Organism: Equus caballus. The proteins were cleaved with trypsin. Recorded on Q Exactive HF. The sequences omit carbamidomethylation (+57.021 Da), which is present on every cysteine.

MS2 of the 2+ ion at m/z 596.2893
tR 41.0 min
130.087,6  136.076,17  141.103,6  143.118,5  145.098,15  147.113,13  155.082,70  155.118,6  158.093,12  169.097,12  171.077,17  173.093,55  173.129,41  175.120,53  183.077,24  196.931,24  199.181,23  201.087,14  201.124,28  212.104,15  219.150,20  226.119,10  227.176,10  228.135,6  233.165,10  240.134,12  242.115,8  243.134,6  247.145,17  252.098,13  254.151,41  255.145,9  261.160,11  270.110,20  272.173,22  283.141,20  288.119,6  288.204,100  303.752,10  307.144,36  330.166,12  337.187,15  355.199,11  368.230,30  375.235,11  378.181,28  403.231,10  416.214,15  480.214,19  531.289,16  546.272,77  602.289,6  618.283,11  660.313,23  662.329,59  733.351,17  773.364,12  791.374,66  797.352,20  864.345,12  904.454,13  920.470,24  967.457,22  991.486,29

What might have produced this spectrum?
EASLEMQDLR (almost certain)

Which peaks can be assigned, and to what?
158.09 -> y1-NH3; 173.09 -> a2; 175.12 -> y1; 183.08 -> b2-H2O; 201.09 -> b2; 270.11 -> b3-H2O; 288.12 -> b3; 288.20 -> y2; 330.17 -> SLE internal; 403.23 -> y3; 531.29 -> y4; 662.33 -> y5; 773.36 -> y6-H2O; 791.37 -> y6; 904.45 -> y7; 991.49 -> y8
Likely interfering peptide: ATVFLNPAACK [z=2] - 147.11 -> y1; 307.14 -> y2; 378.18 -> y3; 546.27 -> y5; 660.31 -> y6; 920.47 -> y8